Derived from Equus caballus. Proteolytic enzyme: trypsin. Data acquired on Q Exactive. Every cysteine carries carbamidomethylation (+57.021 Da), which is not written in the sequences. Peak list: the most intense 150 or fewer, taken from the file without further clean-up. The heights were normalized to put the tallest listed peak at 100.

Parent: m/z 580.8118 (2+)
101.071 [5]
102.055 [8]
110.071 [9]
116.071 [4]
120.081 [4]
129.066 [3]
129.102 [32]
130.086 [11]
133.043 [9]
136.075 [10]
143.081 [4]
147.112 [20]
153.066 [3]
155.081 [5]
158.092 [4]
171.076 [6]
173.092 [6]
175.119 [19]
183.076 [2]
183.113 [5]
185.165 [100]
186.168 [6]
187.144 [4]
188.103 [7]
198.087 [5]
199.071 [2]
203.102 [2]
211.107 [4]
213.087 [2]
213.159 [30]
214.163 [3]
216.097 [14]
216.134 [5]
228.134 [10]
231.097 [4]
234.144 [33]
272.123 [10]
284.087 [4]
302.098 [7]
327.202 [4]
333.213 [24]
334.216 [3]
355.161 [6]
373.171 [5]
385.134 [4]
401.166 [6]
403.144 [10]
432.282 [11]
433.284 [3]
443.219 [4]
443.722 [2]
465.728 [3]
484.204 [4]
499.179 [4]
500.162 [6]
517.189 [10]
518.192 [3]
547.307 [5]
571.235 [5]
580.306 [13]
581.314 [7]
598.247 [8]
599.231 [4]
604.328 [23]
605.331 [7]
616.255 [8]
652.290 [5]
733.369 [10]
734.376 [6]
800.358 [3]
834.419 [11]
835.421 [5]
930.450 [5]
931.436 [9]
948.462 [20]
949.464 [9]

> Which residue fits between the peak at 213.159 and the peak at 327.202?
The spacing comes out at 114.043. That corresponds to asparagine (N), residue mass 114.043.

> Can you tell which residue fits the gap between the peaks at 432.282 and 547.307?
Subtraction gives 115.025, which matches the residue mass of aspartate (D) (115.027).

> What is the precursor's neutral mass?
Mass (neutral) 1159.609 Da, computed as (m/z − 1.00728) × 2.

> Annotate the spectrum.
102.055 → immonium E
129.102 → y1-H2O
130.086 → y1-NH3
147.112 → y1
185.165 → a2
186.168 → a2 isotope
188.103 → internal NT-CO
198.087 → internal NT-H2O
203.102 → internal TE-CO
213.087 → internal TE-H2O
213.159 → b2
214.163 → b2 isotope
216.097 → internal NT
216.134 → y2-H2O
228.134 → internal LN
231.097 → internal TE
234.144 → y2
272.123 → internal GDV
284.087 → internal EGD-H2O
302.098 → internal EGD
327.202 → b3
333.213 → y3
334.216 → y3 isotope
401.166 → internal EGDV
403.144 → internal TEGD
432.282 → y4
433.284 → y4 isotope
465.728 → y9-H2O 2+
547.307 → y5
604.328 → y6
605.331 → y6 isotope
733.369 → y7
734.376 → y7 isotope
834.419 → y8
835.421 → y8 isotope
930.450 → y9-H2O
931.436 → y9-NH3
948.462 → y9
949.464 → y9 isotope

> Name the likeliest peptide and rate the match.
VLNTEGDVVSK
ID confidence: 99%

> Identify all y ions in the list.
y1, y2, y3, y4, y5, y6, y7, y8 and y9.

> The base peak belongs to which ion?
mz=185.165; ion=a2; description=the first 2 residues (VL), charge 1+, minus CO